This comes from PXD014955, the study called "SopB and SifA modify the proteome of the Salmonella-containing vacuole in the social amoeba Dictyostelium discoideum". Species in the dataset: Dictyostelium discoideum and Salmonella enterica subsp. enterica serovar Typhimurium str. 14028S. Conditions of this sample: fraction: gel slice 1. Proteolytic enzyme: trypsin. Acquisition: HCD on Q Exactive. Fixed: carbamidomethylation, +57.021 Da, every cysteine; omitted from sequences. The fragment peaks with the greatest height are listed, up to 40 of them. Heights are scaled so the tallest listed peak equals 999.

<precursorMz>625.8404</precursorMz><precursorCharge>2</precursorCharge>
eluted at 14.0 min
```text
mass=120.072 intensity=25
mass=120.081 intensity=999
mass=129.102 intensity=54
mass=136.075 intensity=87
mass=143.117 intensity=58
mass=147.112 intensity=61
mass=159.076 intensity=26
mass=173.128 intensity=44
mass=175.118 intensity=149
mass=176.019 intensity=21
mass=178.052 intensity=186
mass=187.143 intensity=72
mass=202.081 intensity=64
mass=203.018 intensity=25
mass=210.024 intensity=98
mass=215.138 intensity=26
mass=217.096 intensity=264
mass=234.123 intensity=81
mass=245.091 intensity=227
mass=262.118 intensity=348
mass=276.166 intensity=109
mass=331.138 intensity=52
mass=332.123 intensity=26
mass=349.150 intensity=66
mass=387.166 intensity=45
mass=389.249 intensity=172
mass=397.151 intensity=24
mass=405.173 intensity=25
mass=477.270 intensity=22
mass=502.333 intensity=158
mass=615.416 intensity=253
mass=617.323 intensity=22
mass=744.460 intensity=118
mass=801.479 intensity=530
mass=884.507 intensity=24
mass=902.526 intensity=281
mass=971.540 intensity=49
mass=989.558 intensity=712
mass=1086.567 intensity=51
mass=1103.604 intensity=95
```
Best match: FNSTGELLLTR, probability 99%
Mods: none
Elemental formula: C55H91N15O18
Monoisotopic mass: 1249.6667 Da
Precursor error: -0.3 ppm
Share of listed intensity explained: 82%
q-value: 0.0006
Protein: NACHT domain-containing protein (DDB_G0293032, Q54CE3)
Position in protein: 1403-1413
Measured neutral mass: 1249.666 Da
Residues the ladder does not order: none
Assignments:
- imm(F), 120.081
- int TG, 159.076
- y1, 175.118
- int LT-CO, 187.143
- int NS, 202.081
- int LT, 215.138
- a2, 234.123
- b2-NH3, 245.091
- b2, 262.118
- y2, 276.166
- b3-H2O, 331.138
- b3-NH3, 332.123
- b3, 349.150
- y3, 389.249
- y4, 502.333
- y5, 615.416
- precursor-NH3²⁺, 617.323
- y6, 744.460
- y7, 801.479
- y8, 902.526
- y9-H2O, 971.540
- y9, 989.558
- y10-NH3, 1086.567
- y10, 1103.604